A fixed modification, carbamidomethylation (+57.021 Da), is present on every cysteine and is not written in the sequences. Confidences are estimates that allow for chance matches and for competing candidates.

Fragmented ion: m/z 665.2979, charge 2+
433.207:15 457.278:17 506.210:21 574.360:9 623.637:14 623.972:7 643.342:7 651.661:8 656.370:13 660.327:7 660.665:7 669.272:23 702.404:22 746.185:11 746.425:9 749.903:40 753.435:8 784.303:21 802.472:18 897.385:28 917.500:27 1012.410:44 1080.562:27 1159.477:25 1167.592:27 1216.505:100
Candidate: IGFDLDYDEKD (confidence 0.99)
Modified residues: none
Formula: C59H84N12O23
Bond coverage: 7 of 10
Neutral mass: 1328.581 Da
Peptide ends: one end was not made by the enzyme
Peak labels:
433.207: b4
506.210: y4
669.272: y5
784.303: y6
897.385: y7
1012.410: y8
1159.477: y9
1216.505: y10

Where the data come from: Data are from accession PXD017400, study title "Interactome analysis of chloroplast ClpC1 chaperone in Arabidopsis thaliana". The origin of the sample is Arabidopsis thaliana. Conditions of this sample: material: rosette leaf, StrepTactin affinity eluate. Enzyme used for proteolysis: trypsin. Measurements were performed with Q Exactive as the instrument.